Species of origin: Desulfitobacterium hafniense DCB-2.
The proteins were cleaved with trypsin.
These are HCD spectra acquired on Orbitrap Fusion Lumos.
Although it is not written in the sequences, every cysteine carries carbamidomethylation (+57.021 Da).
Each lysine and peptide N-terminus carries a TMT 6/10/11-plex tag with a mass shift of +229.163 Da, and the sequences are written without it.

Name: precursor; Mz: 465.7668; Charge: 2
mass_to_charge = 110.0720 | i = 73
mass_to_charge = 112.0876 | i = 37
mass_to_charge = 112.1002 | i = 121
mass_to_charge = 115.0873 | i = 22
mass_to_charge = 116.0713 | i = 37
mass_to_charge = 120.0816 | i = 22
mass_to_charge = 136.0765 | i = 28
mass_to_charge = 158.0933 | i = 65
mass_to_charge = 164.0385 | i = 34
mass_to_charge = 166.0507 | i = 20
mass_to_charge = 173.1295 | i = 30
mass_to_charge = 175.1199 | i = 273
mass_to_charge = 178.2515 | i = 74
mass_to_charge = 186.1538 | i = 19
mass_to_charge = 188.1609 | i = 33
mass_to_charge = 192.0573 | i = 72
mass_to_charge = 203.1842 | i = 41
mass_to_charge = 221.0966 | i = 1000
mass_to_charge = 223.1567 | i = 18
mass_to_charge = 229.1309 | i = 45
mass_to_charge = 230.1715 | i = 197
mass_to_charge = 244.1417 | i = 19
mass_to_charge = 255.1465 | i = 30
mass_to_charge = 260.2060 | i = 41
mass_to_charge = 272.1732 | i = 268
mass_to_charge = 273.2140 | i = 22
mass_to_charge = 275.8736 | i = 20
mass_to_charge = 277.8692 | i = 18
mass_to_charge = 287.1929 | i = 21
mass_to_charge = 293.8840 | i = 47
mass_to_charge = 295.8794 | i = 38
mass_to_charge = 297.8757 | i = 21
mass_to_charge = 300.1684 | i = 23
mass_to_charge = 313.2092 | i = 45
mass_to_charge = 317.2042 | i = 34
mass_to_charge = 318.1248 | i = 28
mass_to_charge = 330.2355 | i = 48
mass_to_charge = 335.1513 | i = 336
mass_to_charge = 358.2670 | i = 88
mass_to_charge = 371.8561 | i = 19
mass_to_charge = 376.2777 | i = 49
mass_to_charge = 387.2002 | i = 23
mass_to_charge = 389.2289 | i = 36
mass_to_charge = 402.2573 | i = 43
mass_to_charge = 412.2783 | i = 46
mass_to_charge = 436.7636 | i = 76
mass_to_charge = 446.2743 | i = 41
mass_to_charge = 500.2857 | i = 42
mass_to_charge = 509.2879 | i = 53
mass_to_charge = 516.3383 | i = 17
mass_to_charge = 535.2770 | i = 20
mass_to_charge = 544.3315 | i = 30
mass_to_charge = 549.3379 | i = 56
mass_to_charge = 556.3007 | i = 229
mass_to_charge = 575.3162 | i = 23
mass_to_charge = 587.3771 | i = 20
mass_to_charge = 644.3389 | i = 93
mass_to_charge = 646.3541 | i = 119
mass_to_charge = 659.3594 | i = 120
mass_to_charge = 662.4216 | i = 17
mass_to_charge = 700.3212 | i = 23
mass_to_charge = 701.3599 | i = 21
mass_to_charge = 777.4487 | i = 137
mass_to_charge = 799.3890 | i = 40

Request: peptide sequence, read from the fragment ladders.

The precursor is at m/z 465.7668, its charge is 2+, and its neutral mass is 929.519 Da.

The y-ion series, read from the C-terminus, with a start of 19.018 (water plus a proton):
y1 175.1199: +156.1021 = R
y2 272.1732: +97.0533 = P
y3 387.2002: +115.0270 = D
y4 500.2857: +113.0855 = L/I
y6 644.3389: +144.0532 = possibly G + S
Step from the final y ion to the whole peptide (MH+): 286.19 = G with the terminal +229.16

b series from the N-terminal end, starting value H+ (1.007):
b1 287.1929: +286.1856 = G with the terminal +229.16
b(n) 544.3315: +257.1386 = possibly R + T
b(n) 659.3594: +115.0279 = D
Remaining mass between the last b ion and MH+ - H2O: 253.16 = possibly P + R

So far the sequence reads G<gap 144.0532>LDPR, with masses in place of the unread parts. Read L as L or I.

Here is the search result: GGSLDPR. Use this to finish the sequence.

144.0532: GS, 144.053 by calculation
The whole peptide comes to 929.513 Da, against 929.519 measured.

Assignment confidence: 95%
Fragment assignments: 112.0876 is imm(R-NH3), 158.0933 is y1-NH3, 175.1199 is y1, 230.1715 is intact tag, 255.1465 is y2-NH3, 272.1732 is y2, 287.1929 is b1, 387.2002 is y3, 500.2857 is y4, 516.3383 is a4, 544.3315 is b4, 644.3389 is y6, 659.3594 is b5